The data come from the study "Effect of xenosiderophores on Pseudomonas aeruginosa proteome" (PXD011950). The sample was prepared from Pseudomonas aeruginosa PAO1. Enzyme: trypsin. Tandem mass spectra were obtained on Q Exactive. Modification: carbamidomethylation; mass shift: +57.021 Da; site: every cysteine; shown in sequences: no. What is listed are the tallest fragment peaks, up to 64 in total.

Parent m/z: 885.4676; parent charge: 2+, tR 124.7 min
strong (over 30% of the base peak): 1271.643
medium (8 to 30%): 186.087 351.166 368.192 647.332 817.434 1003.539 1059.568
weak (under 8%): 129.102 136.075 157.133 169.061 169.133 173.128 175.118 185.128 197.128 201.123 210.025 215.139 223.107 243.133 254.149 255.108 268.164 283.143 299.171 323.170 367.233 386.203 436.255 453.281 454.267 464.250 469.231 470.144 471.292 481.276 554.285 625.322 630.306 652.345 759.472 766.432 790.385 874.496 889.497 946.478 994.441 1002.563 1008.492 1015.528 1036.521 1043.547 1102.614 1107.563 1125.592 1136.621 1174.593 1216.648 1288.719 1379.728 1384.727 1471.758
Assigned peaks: 175.118 -> y1 +R | 647.332 -> y5 | 817.434 -> y7 +GL | 946.478 -> y8 +E | 1059.568 -> y9 +L | 1174.593 -> y10 +D | 1271.643 -> y11 +P | 1384.727 -> y12 +I | 1471.758 -> y13 +S | 186.087 -> b2 +GQ | 299.171 -> b3 +L | 386.203 -> b4 +S | 630.306 -> y5-NH3 | 169.061 -> b2-NH3 | 368.192 -> b4-H2O | 481.276 -> b5-H2O | 173.128 -> int LS-CO | 201.123 -> int LS | 215.139 -> int LE-CO | 243.133 -> int LE | 268.164 -> int GLP | 625.322 -> int PDLEGL
Best match: GQLSIPDLEGLPPMFR
Chance of being right: 99%
PTMs: none
Error: +1.4 ppm
Matched intensity: 67%
Source protein: Probable periplasmic serine endoprotease DegP-like (mucD, G3XD20)
Position in protein: 58-73
Taxon: Pseudomonas aeruginosa
Precursor neutral mass: 1768.921 Da
Residues the ladder does not order: G1-Q2, G10-L11, P12-F15